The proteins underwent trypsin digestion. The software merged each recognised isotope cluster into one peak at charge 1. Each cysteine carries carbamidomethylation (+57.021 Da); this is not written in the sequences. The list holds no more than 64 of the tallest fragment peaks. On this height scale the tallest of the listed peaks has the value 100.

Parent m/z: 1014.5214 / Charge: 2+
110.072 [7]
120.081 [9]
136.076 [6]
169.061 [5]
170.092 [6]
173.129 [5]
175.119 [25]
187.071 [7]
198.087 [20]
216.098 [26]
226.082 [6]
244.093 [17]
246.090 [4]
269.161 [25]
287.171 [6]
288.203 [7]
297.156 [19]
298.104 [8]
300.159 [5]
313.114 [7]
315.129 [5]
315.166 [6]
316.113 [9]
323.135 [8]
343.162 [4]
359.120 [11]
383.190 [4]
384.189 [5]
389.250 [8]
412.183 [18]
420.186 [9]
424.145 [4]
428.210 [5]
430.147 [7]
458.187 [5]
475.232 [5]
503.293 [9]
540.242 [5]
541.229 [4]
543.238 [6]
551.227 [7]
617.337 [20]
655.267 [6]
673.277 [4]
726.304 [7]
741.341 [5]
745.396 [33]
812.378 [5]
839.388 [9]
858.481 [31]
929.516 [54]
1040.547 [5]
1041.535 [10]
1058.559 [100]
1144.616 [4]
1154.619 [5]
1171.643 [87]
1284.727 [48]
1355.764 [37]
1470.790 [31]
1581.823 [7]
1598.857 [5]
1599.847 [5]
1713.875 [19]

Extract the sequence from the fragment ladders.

Charge 2+ and m/z 1014.5214 put the neutral mass of the precursor at 2027.028 Da.

y ions, from the C-terminus, starting at water plus a proton (19.018):
y1 175.119: +156.101 = R
y2 288.203: +113.084 = L/I
y3 389.250: +101.047 = T
y4 503.293: +114.043 = N
y5 617.337: +114.044 = N
y6 745.396: +128.059 = Q
y7 858.481: +113.085 = L/I
y8 929.516: +71.035 = A
y9 1058.559: +129.043 = E
y10 1171.643: +113.084 = L/I
y11 1284.727: +113.084 = L/I
y12 1355.764: +71.037 = A
y13 1470.790: +115.026 = D
y14 1598.857: +128.067 = Q
y15 1713.875: +115.018 = D
What remains between the final y ion and the whole peptide (MH+)? 314.16 = a gap (could be K + W, in either order)

b ladder, read from the N-terminal end, beginning with a proton (1.007):
b? 216.098: +215.091 = a gap (could be N + T, or Q + S, in either order)
b? 315.166: +99.068 = V
b? 673.277: +358.111 = an unresolved gap

Reading, N- to C-terminus: {215.091}VDQDALLEALQNNTLR (unresolved stretches are given as masses). L stands for leucine or isoleucine, which have the same mass.

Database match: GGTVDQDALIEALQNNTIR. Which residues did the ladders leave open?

Gap 215.091 -> GGT (215.091)
Total: 2027.028 Da calculated, 2027.028 Da from the precursor.

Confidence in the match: almost certain, 99%
Peak annotations: 175.119 y1; 288.203 y2; 389.250 y3; 503.293 y4; 617.337 y5; 745.396 y6; 858.481 y7; 929.516 y8; 1058.559 y9; 1171.643 y10; 1284.727 y11; 1355.764 y12; 1470.790 y13; 1598.857 y14; 1713.875 y15; 216.098 b3; 315.166 b4; 673.277 b7; 1040.547 y9-H2O; 1041.535 y9-NH3; 1154.619 y10-NH3; 1581.823 y14-NH3; 198.087 b3-H2O; 297.156 b4-H2O; 412.183 b5-H2O; 540.242 b6-H2O; 541.229 b6-NH3; 655.267 b7-H2O; 726.304 b8-H2O; 839.388 b9-H2O; 287.171 a4; 187.071 internal-DA; 244.093 internal-DQ; 315.129 internal-QDA; 343.162 internal-VDQ; 359.120 internal-DQD; 458.187 internal-VDQD